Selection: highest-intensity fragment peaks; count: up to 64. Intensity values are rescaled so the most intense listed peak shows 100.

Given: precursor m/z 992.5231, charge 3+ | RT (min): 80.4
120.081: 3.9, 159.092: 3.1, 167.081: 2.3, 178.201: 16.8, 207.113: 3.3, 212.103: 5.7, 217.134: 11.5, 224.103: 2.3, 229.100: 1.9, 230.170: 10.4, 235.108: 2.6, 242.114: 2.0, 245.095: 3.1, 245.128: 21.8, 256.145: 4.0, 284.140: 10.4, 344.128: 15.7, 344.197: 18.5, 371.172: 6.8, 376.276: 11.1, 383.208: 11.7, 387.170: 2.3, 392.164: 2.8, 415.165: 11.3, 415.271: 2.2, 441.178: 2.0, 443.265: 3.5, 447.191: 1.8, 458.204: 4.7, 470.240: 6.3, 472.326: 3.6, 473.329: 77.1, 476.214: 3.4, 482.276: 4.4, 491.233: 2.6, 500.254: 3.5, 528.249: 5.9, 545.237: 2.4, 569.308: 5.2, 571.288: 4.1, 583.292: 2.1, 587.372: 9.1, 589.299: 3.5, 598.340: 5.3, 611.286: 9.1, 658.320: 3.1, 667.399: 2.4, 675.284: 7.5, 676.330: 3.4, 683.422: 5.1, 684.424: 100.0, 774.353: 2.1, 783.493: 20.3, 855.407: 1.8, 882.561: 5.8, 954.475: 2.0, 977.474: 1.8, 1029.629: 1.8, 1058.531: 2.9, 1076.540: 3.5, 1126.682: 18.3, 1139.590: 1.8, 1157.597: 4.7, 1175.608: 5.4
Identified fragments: 120.081 immonium F | 159.092 immonium W | 207.113 a2 | 212.103 int(PN) | 217.134 int(PF-CO) | 229.100 int(PM) | 230.170 whole tag | 235.108 b2 | 245.095 int(M[Oxidation]P) | 245.128 int(PF) | 256.145 int(PW-CO) | 284.140 int(PW) | 344.128 int(PMD) | 344.197 int(PFV) | 371.172 int(SPW) | 376.276 y1 | 383.208 int(PWV) | 392.164 int(M[Oxidation]PF) | 415.165 int(PMDA) | 443.265 int(PFVV) | 447.191 int(DALM[Oxidation]) | 470.240 int(SPWV) | 473.329 y2 | 476.214 b5-H2O | 482.276 int(PWVV) | 491.233 int(M[Oxidation]PFV) | 528.249 int(PMDAL) | 587.372 y3 | 589.299 b6-H2O | 667.399 y4-NH3 | 675.284 int(PMDALM[Oxidation]) | 676.330 b7-H2O | 684.424 y4 | 783.493 y5 | 882.561 y6 | 977.474 b9 | 1029.629 y7 | 1058.531 b10-H2O | 1076.540 b10 | 1126.682 y8 | 1157.597 b11-H2O | 1175.608 b11
Suggested sequence: SFGTTISPWVVPMDALM[Oxidation]PFVVPNPK[TMT6plex] (prob. 0.65); SFGTTISPWVVPM[Oxidation]DALMPFVVPNPK[TMT6plex] (prob. 0.30)
These differ only in where the modification sits.
Source protein: Fumarylacetoacetase (Fah, P35505); Observed mass: 2974.547 Da

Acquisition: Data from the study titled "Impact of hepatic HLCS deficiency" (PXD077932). The material is from Mus musculus. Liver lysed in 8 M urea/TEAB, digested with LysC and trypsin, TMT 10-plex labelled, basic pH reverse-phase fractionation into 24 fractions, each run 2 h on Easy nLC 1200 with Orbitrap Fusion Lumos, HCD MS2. Conditions of this sample: run type: fraction series; material: liver; genotype: Hlcs floxed; time: 24 h fasted; tmt mix: eGFP-injected control and iCre-injected Hlcs liver knockout; fraction: 11. The digest was prepared with trypsin. MS instrument: Orbitrap Fusion Lumos | fragmentation: HCD.